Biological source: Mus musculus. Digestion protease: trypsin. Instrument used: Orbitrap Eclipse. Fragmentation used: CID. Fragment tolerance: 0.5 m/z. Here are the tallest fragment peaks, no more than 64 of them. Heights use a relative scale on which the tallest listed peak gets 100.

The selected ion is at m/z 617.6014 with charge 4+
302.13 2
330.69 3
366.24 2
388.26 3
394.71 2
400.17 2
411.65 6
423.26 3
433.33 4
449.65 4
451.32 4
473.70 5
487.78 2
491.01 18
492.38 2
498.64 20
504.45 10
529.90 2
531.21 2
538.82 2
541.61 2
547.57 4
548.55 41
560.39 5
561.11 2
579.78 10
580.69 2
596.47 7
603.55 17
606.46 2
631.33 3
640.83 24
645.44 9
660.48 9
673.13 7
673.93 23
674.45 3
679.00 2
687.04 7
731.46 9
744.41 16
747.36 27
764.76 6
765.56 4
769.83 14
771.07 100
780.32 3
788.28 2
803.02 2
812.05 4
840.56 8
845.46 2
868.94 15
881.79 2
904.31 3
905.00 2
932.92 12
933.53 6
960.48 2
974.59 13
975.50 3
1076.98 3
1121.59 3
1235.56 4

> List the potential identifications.
(+304.21)-QAVGAGGEFGGHDK(+304.21)PK(+304.21) (99%)

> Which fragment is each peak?
433.33: b1, 451.32: y1, 487.78: b8^2, 491.01: y3^2, 504.45: b2, 548.55: y2, 579.78: y11^3, 603.55: b3, 640.83: b14^3, 645.44: y6^2, 660.48: b4, 673.93: y7^2, 687.04: b12^2, 731.46: b5, 744.41: b13^2, 747.36: y8^2, 812.05: y9^2, 840.56: y10^2, 845.46: b7, 868.94: y11^2, 932.92: y13^2, 974.59: b8, 975.50: b8 isotope, 1121.59: b9, 1235.56: b11

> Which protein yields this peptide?
Vesicular inhibitory amino acid transporter (Slc32a1, O35633), residues 100 to 115.

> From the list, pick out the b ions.
b1, b2, b3, b4, b5, b7, b8, b9, b11, b12, b13 and b14.

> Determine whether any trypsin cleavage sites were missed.
No missed cleavages.